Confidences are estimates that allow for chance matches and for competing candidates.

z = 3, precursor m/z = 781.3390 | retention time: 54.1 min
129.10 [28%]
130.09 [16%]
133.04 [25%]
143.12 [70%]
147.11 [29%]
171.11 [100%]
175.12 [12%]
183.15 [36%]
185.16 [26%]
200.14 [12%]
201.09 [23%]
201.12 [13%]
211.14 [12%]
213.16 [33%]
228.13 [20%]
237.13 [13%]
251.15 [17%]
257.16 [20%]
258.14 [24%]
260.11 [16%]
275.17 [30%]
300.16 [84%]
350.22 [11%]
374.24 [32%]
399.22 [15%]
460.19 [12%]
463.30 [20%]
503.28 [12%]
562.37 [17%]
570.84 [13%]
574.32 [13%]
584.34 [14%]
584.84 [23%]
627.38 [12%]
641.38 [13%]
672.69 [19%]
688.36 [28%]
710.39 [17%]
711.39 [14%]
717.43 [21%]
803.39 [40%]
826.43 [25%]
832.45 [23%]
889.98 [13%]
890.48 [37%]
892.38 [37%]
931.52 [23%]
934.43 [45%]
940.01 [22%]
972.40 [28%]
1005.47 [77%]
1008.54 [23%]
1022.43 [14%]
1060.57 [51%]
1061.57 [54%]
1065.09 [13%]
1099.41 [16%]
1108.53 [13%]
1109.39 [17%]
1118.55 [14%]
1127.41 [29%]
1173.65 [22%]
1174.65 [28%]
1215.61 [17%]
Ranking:
* VAEVC(+57.02)PDC(+57.02)SSPIAMDNAEVQK, carrying a sodium ion in place of a proton (+21.982 Da) at an undetermined site (confidence 90%)
Protein: Cystatin fetuin-B-type domain-containing protein (A0A8P4G3X5); Organism: Dicentrarchus labrax; Measured neutral mass: 2340.995 Da
Interpreted peaks:
mz,ion
171.11,b2+
300.16,b3+
1005.47,y9+
143.12,a2+
934.43,y8+
803.39,y7+
892.38,y16++
183.15,internal-PI-CO
374.24,y3+
275.17,y2+
1127.41,b10+
147.11,y1+
129.10,y1-H2O+
688.36,y6+
972.40,y17++
133.04,imm(C(cam))
258.14,y2-NH3+
201.09,internal-AE
228.13,internal-VQ
257.16,y2-H2O+
1215.61,y11+
130.09,y1-NH3+
260.11,internal-VC(+57.02)
399.22,b4+
1118.55,y10+
574.32,y5+
200.14,internal-VQ-CO
460.19,internal-AEVC(+57.02)
503.28,y4+
211.14,internal-PI

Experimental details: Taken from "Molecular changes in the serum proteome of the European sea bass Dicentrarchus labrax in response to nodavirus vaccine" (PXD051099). The sample was obtained from Dicentrarchus labrax. Conditions of this sample: material: blood serum. Proteins were proteolysed with trypsin. Data were collected on Orbitrap Exploris 480.